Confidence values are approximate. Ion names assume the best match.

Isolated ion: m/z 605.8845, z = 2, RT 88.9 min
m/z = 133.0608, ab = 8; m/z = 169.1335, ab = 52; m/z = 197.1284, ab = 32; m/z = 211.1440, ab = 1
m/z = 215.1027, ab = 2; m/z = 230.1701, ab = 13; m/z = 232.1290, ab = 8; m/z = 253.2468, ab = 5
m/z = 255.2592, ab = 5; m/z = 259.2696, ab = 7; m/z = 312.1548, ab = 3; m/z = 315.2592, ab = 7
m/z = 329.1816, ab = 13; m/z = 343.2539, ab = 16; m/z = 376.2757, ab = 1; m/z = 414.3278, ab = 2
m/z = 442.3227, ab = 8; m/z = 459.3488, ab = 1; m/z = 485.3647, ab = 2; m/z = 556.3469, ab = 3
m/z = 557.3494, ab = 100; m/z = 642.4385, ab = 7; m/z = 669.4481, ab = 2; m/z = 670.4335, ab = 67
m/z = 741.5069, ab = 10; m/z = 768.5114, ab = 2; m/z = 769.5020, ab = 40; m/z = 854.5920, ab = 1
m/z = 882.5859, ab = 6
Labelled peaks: 133.0608 y1 | 169.1335 PV-CO internal | 197.1284 PV internal | 211.1440 IP internal | 215.1027 y2-NH3 | 230.1701 tag ion | 232.1290 y2 | 312.1548 y3-NH3 | 315.2592 a1 | 329.1816 y3 | 343.2539 b1 | 414.3278 a2 | 442.3227 b2 | 557.3494 b3 | 642.4385 a4 | 670.4335 b4 | 741.5069 a5 | 769.5020 b5 | 854.5920 a6 | 882.5859 b6
What it could be: {"[+229.1629]-LVDLVIPVN": "firm, 99%"}
Modified residues: a TMT 6/10/11-plex tag on the N-terminus | Monoisotopic mass: 1209.7536 Da | Precursor error: +0.7 ppm | Bond coverage: 8 of 8 | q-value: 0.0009 | Precursor neutral mass: 1209.754 Da | Residues whose order the peaks leave open: none

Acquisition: The sample was sourced from Lathyrus oleraceus subsp. oleraceus. Recorded for this sample: material: seed protein isolate. Cleavage enzyme: trypsin. Instrument used: Q Exactive.